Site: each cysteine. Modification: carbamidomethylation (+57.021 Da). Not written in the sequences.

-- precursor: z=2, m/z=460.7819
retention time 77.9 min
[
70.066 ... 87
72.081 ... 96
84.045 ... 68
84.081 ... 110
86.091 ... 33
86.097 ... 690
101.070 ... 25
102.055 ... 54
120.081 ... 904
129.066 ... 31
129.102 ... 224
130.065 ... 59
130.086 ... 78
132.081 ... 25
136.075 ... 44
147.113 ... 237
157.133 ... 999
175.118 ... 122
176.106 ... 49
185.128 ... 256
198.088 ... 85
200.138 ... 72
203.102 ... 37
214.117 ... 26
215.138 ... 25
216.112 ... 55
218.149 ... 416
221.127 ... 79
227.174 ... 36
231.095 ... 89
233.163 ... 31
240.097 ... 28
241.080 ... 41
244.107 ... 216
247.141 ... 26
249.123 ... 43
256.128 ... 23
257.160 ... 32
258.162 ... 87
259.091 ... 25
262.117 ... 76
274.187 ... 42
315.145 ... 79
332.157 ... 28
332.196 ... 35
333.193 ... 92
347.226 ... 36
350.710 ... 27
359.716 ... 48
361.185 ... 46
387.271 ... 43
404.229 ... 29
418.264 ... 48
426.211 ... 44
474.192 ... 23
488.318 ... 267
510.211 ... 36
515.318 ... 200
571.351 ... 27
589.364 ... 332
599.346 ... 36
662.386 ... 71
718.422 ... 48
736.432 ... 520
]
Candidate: AIFTTIVR (confident, 99%)
Mods: none; Matched intensity: 59%; Bonds covered: 6 of 7; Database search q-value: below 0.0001; Order not fixed by the main ion series: A1-I2
Ions assigned: a2 = 157.133 | imm. F = 120.081 | imm. L/I = 86.097 | y6 = 736.432 | y5 = 589.364 | y4 = 488.318 | b2 = 185.128 | y1 = 175.118 | imm. V = 72.081 | internal-FT-CO = 221.127 | y6-H2O++ = 359.716 | y6-H2O = 718.422 | y3 = 387.271 | internal-FT = 249.123 | y2 = 274.187 | internal-TT = 203.102 | b3 = 332.196 | y2-NH3 = 257.160 | y5-H2O = 571.351 | internal-TI = 215.138

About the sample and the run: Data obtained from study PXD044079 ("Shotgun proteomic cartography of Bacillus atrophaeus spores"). The sample under study is from Bacillus atrophaeus ATCC 9372. Experimental condition: strain: ATCC 9372; material: spores; extract: SDS-PAGE single band, trypsin digest. Peptides were produced with trypsin as the protease. The spectra were recorded on Q Exactive HF.